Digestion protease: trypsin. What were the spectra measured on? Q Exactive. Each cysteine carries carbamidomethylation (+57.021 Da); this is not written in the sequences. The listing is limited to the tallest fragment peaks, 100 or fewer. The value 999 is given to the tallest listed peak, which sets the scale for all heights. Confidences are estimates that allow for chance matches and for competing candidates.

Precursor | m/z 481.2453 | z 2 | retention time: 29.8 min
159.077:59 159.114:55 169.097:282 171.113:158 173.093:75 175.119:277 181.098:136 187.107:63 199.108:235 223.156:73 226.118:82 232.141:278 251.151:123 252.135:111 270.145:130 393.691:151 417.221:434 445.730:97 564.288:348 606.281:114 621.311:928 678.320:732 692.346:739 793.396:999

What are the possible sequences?
APTAGFGGQR
Reliability: very high, 99%

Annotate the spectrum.
175.12 y1 | 417.22 y4 | 564.29 y5 | 621.31 y6 | 692.35 y7 | 793.40 y8 | 445.73 y9 2+ | 169.10 b2 | 270.15 b3 | 252.14 b3-H2O | 171.11 internal PT-CO | 173.09 internal TA | 181.10 internal PT-H2O | 199.11 internal PT

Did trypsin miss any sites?
Count: 0.

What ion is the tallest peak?
Assignment for m/z 793.396: y8, i.e. the last 8 residues (TAGFGGQR), charge 1+.

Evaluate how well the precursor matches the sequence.
theoretical_mz=481.2461; error=-1.7 ppm.

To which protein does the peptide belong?
Transmembrane protein (THAPS_23571, B5YNL0, Thalassiosira pseudonana), residues 189 to 198.